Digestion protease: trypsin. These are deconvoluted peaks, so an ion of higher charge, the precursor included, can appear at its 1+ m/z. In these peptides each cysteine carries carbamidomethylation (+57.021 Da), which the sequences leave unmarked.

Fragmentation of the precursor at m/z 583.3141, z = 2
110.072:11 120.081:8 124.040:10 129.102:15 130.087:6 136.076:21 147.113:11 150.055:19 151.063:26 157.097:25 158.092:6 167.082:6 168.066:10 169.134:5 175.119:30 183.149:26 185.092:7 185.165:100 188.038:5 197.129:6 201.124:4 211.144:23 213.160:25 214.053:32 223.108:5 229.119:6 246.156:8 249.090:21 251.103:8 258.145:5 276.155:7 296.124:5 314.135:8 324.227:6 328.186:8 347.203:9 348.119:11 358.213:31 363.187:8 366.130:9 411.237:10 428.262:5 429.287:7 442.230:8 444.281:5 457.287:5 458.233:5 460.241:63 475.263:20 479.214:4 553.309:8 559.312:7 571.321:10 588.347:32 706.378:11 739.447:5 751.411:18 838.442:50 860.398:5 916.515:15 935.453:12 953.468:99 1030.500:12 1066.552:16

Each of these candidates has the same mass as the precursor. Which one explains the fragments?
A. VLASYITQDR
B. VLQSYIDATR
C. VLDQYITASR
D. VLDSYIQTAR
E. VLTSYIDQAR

Answer: D
b and y ions matched: 4 for A, 5 for B, 6 for C, 11 for D and 5 for E.

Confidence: 0.99
What each peak is:
  136.08 Imm-Y
  158.09 y(1)-NH3
  175.12 y(1)
  185.17 a(2)
  201.12 internal LD-CO
  213.16 b(2)
  223.11 internal SY-CO
  229.12 internal LD
  246.16 y(2)
  251.10 internal SY
  328.19 b(3)
  347.20 y(3)
  348.12 internal DSY-H2O
  366.13 internal DSY
  458.23 y(4)-NH3
  475.26 y(4)
  479.21 internal LDSY
  571.32 y(5)-NH3
  588.35 y(5)
  751.41 y(6)
  838.44 y(7)
  935.45 y(8)-H2O
  953.47 y(8)
  1066.55 y(9)